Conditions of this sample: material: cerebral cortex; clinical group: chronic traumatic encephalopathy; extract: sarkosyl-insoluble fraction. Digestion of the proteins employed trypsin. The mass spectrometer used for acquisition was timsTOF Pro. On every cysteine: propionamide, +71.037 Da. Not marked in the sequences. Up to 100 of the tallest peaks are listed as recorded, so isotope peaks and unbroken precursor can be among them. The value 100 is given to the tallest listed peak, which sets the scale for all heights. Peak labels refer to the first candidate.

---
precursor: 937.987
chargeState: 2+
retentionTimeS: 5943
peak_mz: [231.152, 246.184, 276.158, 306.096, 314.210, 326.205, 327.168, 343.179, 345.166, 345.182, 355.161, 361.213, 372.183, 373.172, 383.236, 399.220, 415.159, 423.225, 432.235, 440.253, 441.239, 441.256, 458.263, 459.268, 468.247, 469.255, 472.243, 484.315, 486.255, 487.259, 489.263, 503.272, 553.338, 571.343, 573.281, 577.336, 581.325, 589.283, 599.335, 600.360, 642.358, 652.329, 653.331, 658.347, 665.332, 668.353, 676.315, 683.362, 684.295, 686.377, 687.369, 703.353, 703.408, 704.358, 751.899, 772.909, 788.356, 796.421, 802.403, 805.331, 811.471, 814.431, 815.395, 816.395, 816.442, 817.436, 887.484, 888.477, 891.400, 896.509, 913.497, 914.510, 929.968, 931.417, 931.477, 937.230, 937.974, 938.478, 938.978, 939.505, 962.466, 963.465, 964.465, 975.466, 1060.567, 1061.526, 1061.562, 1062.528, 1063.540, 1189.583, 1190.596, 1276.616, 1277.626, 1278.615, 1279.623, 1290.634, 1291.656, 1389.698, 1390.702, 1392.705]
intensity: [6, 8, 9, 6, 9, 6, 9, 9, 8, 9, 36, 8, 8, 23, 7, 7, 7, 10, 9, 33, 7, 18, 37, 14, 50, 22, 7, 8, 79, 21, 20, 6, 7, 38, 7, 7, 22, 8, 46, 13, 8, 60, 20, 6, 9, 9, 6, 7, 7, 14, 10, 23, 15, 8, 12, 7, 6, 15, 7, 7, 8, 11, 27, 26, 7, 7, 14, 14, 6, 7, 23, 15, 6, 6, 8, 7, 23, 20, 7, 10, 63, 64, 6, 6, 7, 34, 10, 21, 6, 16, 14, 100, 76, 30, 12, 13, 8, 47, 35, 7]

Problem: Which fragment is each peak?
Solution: 246.18 -> y2 +VK | 361.21 -> y3 +D | 489.26 -> y4 +Q | 652.33 -> y5 +Y | 815.40 -> y6 +Y | 962.47 -> y7 +F | 1061.53 -> y8 +V | 1189.58 -> y9 +Q | 1276.62 -> y10 +S | 1389.70 -> y11 +I | 751.90 -> y12²⁺ +L | 373.17 -> b4 | 486.26 -> b5 +L | 599.34 -> b6 +I | 686.38 -> b7 +S | 814.43 -> b8 +Q | 913.50 -> b9 +V | 1060.57 -> b10 +F | 472.24 -> y4-NH3 | 355.16 -> b4-H2O | 468.25 -> b5-H2O | 581.33 -> b6-H2O | 668.35 -> b7-H2O | 796.42 -> b8-H2O | 458.26 -> a5 | 571.34 -> a6 | 937.97 -> p²⁺ | 459.27 -> a5 iso1 | 469.26 -> b5-H2O iso1 | 487.26 -> b5 iso1 | 653.33 -> y5 iso1 | 816.40 -> y6 iso1 | 938.48 -> p²⁺ iso1 | 938.98 -> p²⁺ iso2 | 963.47 -> y7 iso1 | 964.47 -> y7 iso2 | 1062.53 -> y8 iso1 | 1063.54 -> y8 iso2 | 1190.60 -> y9 iso1 | 1277.63 -> y10 iso1 | 1390.70 -> y11 iso1

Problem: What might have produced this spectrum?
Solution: N[+0.9840]GLSLISQVFYYQDVK (near certain, 99%)

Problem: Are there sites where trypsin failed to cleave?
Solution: None present.